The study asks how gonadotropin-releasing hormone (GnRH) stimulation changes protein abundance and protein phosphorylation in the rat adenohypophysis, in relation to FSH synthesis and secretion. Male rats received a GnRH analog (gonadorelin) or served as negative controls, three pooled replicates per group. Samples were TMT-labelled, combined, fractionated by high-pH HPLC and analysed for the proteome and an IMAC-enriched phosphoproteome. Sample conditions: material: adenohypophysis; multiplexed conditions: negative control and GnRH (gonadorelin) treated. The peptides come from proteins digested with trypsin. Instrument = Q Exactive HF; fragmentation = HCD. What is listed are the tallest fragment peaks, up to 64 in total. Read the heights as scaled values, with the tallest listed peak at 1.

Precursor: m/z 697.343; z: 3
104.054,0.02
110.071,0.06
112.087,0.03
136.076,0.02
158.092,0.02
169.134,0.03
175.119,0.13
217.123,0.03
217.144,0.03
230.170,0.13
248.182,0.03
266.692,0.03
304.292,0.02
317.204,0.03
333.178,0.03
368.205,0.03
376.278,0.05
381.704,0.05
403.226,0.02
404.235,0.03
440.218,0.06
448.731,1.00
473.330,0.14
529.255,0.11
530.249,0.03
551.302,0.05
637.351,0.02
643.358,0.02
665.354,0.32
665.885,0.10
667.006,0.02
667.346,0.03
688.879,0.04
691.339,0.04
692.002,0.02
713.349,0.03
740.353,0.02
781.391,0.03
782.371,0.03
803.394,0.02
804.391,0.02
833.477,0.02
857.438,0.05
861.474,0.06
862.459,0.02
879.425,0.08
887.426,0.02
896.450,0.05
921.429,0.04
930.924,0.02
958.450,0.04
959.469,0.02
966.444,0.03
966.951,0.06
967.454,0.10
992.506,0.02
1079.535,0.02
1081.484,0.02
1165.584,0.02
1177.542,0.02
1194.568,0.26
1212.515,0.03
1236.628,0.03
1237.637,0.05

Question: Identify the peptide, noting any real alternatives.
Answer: [TMT6plex]-SSFNPVMSDPNRPPC[Carbamidomethyl]R
How sure: 99%

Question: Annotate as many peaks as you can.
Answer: 104.05 imm M, 112.09 imm R-NH3, 158.09 y1-NH3, 175.12 y1, 230.17 intact tag, 317.20 b1, 368.21 internal PNR, 404.24 b2, 440.22 y7-NH3 2+, 448.73 y7 2+, 529.26 y4, 551.30 b3, 637.35 a4, 665.35 b4, 691.34 parent-H2O 3+, 713.35 y12 2+, 781.39 b12 2+, 782.37 y6-NH3, 833.48 a6, 861.47 b6, 879.43 y7-NH3, 887.43 y15 2+, 896.45 y7, 958.45 b15 2+, 992.51 b7, 1079.54 b8, 1081.48 y9-NH3, 1177.54 b9-NH3, 1194.57 b9, 1212.52 y10-NH3

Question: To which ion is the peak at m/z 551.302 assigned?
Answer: Peak m/z 551.302 -> b3: the first 3 residues (SSF), charge 1+.